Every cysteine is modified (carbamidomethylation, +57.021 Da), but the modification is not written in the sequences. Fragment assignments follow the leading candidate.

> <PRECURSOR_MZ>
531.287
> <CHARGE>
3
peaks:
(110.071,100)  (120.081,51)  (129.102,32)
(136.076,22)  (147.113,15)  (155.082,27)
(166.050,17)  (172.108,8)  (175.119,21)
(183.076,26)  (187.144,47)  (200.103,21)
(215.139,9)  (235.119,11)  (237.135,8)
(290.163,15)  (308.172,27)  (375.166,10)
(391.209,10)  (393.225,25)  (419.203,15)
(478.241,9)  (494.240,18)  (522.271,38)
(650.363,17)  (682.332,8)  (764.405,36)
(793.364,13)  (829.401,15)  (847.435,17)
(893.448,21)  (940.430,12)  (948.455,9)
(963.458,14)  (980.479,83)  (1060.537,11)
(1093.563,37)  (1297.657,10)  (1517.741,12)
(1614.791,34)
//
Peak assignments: -
Candidate: no reliable match

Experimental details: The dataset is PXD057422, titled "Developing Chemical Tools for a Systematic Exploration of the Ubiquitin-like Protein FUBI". Species: Homo sapiens. Proteolytic enzyme: trypsin. Measurements were performed with Orbitrap Exploris 480 as the instrument. Charge deconvolution was applied to those fragments whose charge was readable.